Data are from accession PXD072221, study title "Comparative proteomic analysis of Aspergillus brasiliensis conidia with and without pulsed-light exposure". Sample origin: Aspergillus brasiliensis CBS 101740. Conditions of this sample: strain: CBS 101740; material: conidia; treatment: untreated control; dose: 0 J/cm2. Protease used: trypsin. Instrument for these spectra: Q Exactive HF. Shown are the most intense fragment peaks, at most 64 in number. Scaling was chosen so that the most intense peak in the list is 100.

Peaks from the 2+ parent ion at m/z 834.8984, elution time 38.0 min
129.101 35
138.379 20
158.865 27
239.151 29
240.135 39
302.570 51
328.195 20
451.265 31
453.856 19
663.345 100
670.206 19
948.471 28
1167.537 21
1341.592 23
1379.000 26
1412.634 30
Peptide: QKAYDDGIDPDYIR
Assignment confidence: high, 90%
Calculated mass: 1667.7791 Da
Intensity explained: 58%
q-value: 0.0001
Protein: Xylulose 5-phosphate/Fructose 6-phosphate phosphoketolase N-terminal domain-containing protein (ASPBRDRAFT_137379, A0A1L9U589)
Species: Aspergillus brasiliensis
Peak identities:
y3 +YIR 451.265
y5 +PD 663.345
y8 +GID 948.471
y11 +YDD 1341.592
y12 +A 1412.634
b3 +QKA 328.195
b2-H2O 239.151
b2-NH3 240.135